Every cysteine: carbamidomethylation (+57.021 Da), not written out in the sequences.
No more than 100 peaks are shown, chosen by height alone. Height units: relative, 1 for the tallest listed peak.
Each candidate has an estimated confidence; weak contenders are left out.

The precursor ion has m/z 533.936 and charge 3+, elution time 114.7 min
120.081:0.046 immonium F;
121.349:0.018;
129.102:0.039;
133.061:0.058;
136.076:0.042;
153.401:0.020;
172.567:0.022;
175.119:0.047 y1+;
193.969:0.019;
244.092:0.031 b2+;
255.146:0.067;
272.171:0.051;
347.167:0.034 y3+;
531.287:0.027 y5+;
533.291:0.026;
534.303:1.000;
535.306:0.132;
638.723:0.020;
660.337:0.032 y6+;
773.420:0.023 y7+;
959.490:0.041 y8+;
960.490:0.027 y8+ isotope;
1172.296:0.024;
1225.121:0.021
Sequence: DQFLHWIEALGDR
Match confidence: confident, 99%
Mods: none
Molecular formula: C73H106N20O21
Monoisotopic mass: 1598.7841 Da
Backbone bonds with an ion: 7 of 12
Neutral mass: 1598.786 Da

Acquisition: The enzyme used for digestion was trypsin. Instrument of acquisition: Q Exactive HF.